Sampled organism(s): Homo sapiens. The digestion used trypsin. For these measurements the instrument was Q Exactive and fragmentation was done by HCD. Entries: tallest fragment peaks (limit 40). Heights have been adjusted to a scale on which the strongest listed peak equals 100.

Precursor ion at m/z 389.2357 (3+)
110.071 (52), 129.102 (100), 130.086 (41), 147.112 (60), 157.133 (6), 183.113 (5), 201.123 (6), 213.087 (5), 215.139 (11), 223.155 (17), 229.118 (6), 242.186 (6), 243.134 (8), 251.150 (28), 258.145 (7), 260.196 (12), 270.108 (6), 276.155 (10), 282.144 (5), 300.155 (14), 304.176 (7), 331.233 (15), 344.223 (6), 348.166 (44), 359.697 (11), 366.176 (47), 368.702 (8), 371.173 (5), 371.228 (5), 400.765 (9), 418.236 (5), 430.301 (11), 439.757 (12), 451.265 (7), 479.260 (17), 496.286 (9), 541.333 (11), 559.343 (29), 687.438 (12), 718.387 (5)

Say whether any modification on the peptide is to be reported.
No, there is none to report.

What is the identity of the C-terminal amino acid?
That is lysine (K).

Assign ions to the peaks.
147.112 is y1+ +K | 260.196 is y2+ +I | 331.233 is y3+ +A | 430.301 is y4+ +V | 559.343 is y5+ +E | 687.438 is y6+ +K | 344.223 is y6++ | 400.765 is y7++ +L | 251.150 is b2+ +HL | 366.176 is b3+ +D | 479.260 is b4+ +L | 368.702 is b6++ +KE | 418.236 is b7++ +V | 129.102 is y1-H2O+ | 130.086 is y1-NH3+ | 242.186 is y2-H2O+ | 541.333 is y5-H2O+ | 348.166 is b3-H2O+ | 718.387 is b6-H2O+ | 359.697 is b6-H2O++ | 223.155 is a2+ | 451.265 is a4+ | 201.123 is internal LD-CO | 229.118 is internal LD | 258.145 is internal KE | 282.144 is internal EVA-H2O | 300.155 is internal EVA | 371.228 is internal LKE | 110.071 is H immonium

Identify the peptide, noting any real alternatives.
HLDLKEVAIK (confidence 0.99)

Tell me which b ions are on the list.
b2, b3, b4, b6 and b7.

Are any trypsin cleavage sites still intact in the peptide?
1, on the C-terminal side of K5.

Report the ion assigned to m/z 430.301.
Ion: y4+. m/z: 430.301. Corresponds to the last 4 residues (VAIK), charge 1+.